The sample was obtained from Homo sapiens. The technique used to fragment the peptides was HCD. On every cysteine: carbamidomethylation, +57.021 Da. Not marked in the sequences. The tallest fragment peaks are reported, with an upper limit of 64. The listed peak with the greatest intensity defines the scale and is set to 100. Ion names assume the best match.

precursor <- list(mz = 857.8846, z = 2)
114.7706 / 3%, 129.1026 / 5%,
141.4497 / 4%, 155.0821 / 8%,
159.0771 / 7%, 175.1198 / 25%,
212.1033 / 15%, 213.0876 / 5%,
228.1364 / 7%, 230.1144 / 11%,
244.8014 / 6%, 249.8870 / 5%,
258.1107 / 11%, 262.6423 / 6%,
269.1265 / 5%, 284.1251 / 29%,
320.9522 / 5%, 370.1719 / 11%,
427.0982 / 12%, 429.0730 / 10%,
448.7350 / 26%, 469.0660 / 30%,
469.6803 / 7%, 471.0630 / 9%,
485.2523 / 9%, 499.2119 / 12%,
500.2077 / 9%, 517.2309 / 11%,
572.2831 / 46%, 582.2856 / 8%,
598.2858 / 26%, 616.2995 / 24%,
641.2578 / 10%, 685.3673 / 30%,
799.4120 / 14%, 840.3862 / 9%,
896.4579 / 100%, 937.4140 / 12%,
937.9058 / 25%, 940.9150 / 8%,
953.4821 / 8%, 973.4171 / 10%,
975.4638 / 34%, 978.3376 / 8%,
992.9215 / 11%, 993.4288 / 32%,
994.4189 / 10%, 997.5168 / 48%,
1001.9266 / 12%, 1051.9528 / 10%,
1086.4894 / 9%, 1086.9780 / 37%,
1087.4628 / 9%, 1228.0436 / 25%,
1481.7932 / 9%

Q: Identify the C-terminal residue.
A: Arginine [R].

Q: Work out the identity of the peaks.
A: y1 +R = 175.12, y3 +FY = 485.25, y4 +S = 572.28, y5 +L = 685.37, y6 +N = 799.41, y7 +P = 896.46, y7++ = 448.74, y8 +T = 997.52

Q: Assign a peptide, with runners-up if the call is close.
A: RDCNGDTPNLSFYR (0.99)

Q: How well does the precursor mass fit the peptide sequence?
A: Computed m/z 857.8837, giving +1.0 ppm error.

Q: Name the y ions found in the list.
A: y1, y3, y4, y5, y6, y7 and y8.

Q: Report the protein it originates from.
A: Opioid growth factor receptor (OGFR, Q9NZT2), residues 85 to 98.